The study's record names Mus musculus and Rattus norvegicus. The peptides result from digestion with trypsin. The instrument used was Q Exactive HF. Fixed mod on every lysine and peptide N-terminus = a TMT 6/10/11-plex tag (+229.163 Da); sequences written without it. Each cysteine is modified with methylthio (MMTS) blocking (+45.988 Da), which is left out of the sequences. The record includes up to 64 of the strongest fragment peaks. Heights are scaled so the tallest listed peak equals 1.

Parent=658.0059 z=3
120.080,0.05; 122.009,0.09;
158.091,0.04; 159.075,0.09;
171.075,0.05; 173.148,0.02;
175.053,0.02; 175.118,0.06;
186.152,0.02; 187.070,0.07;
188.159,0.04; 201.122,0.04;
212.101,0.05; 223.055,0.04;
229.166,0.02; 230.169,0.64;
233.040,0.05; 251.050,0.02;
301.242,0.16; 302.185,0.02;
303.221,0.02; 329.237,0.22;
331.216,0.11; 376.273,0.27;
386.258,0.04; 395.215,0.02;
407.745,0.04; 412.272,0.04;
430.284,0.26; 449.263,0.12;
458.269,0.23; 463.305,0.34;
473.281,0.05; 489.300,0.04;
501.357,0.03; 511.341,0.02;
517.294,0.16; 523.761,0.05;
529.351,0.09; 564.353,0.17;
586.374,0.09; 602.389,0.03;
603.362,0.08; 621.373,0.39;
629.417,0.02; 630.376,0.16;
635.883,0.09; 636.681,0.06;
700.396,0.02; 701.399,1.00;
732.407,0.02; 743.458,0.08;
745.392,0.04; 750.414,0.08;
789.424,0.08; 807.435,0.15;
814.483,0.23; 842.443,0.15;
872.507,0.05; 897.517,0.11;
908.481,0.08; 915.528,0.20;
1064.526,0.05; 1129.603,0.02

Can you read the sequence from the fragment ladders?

For precursor m/z 658.0059 and charge 3+: neutral mass 1970.996 Da.

y series, read from the C-terminus, starting from water plus a proton (19.018):
y1 376.273: +357.255 = K(+229.16)
y2 463.305: +87.032 = S
y3 564.353: +101.048 = T
y4 621.373: +57.020 = G
y5 750.414: +129.041 = E
y6 807.435: +57.021 = G
y7 908.481: +101.046 = T
MH+ minus the last y ion: 1063.52 = a gap (residues unknown)

Stepping through the b ions from the N-terminus, beginning from a proton (1.007):
b1 329.237: +328.230 = V with the terminal +229.16
b2 430.284: +101.047 = T
b3 529.351: +99.067 = V
b4 586.374: +57.023 = G
b5 701.399: +115.025 = D
b6 814.483: +113.084 = L/I
b7 915.528: +101.045 = T
b8 1064.526: +148.998 = C(+45.99)

For the matched peptide, VTVGDITCTGEGTSK, the calculated mass is 1971.006 Da. The masses do not tell L from I, so that choice is not read from the ladders.

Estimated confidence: 0.99
Assigned peaks: 376.273 (y1); 463.305 (y2); 564.353 (y3); 621.373 (y4); 750.414 (y5); 807.435 (y6); 908.481 (y7); 329.237 (b1); 430.284 (b2); 529.351 (b3); 586.374 (b4); 701.399 (b5); 814.483 (b6); 915.528 (b7); 1064.526 (b8); 603.362 (y4-18); 302.185 (y4-18^2); 732.407 (y5-18); 789.424 (y6-18); 395.215 (y6-18^2); 412.272 (b2-18); 511.341 (b3-18); 897.517 (b7-18); 301.242 (a1); 501.357 (a3); 159.075 (internal TG); 187.070 (internal GE); 201.122 (internal TV); 223.055 (internal TC-28); 233.040 (internal TC-18); 251.050 (internal TC); 230.169 (whole tag)